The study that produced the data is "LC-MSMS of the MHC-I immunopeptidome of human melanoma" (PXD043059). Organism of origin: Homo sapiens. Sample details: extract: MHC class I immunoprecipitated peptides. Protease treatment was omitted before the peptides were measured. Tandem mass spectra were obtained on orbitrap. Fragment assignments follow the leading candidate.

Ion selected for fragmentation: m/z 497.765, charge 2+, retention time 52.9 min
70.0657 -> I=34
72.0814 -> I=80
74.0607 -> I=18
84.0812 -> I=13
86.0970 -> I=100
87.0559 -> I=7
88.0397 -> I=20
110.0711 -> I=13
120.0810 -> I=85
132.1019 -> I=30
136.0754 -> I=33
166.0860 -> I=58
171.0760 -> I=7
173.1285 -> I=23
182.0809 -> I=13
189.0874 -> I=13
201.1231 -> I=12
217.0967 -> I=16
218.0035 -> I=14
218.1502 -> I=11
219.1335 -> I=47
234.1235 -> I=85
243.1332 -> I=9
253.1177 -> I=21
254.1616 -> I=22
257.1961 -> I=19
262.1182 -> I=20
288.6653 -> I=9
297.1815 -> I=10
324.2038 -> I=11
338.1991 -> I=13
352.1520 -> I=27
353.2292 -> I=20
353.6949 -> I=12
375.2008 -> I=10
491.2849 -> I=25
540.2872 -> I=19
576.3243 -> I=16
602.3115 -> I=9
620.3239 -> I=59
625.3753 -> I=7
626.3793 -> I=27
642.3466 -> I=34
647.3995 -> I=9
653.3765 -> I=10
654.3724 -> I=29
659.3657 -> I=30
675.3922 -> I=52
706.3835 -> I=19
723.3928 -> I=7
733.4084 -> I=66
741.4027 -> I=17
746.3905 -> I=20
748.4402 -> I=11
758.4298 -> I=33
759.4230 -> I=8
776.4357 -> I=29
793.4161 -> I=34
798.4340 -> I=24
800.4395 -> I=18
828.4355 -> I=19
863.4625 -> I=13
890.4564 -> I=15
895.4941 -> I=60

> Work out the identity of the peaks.
- y2, 218.1502
- y5, 491.2849
- y6, 620.3239
- y7, 733.4084
- b2, 262.1182
- b3, 375.2008
- y2-NH3, 201.1231
- y6-H2O, 602.3115
- a1, 87.0559
- a2, 234.1235
- imm. V, 72.0814
- imm. K-NH3, 84.0812
- imm. L/I, 86.0970
- imm. F, 120.0810

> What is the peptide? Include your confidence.
NFIESSVAK
Probability correct: 0.95

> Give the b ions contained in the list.
b2 and b3.